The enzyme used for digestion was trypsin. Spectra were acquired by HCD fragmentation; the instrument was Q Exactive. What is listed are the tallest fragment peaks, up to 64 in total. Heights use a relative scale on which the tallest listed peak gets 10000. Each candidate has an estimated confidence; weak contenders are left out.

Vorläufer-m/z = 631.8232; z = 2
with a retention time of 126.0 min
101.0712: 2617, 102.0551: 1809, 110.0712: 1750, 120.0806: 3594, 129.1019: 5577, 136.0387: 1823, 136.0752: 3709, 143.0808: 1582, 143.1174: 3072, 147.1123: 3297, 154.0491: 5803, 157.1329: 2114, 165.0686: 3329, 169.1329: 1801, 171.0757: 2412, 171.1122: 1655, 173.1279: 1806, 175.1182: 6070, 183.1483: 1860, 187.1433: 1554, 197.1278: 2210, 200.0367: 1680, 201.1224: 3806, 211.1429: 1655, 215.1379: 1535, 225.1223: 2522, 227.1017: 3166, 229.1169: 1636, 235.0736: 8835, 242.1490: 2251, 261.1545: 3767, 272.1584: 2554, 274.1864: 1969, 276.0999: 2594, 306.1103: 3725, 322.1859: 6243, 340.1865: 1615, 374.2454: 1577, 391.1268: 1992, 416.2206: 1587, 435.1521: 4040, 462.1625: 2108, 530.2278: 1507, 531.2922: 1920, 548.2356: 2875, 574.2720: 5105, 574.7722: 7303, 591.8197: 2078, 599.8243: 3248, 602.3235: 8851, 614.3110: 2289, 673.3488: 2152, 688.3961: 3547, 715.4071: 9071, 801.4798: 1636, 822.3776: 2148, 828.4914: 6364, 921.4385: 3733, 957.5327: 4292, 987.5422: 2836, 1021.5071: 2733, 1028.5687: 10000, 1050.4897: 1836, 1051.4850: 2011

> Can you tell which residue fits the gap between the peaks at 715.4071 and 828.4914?
It works out to 113.0843, which fits leucine or isoleucine (L/I) (residue mass 113.0841).

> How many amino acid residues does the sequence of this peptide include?
It has 11 residues.

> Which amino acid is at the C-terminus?
Arginine (R).

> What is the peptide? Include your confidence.
SM[Oxidation]AELIAEQVR (high)

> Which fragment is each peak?
101.0712 → imm(Q)
102.0551 → imm(E)
171.0757 → b2-CH4SO
175.1182 → y1
235.0736 → b2
274.1864 → y2
306.1103 → b3
435.1521 → b4
530.2278 → b5-H2O
548.2356 → b5
599.8243 → parent-CH4SO++
602.3235 → y5
715.4071 → y6
828.4914 → y7
957.5327 → y8
1028.5687 → y9

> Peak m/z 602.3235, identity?
It is y5 at m/z 602.3235: the last 5 residues (AEQVR), charge 1+.

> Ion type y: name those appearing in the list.
y1, y2, y5, y6, y7, y8 and y9.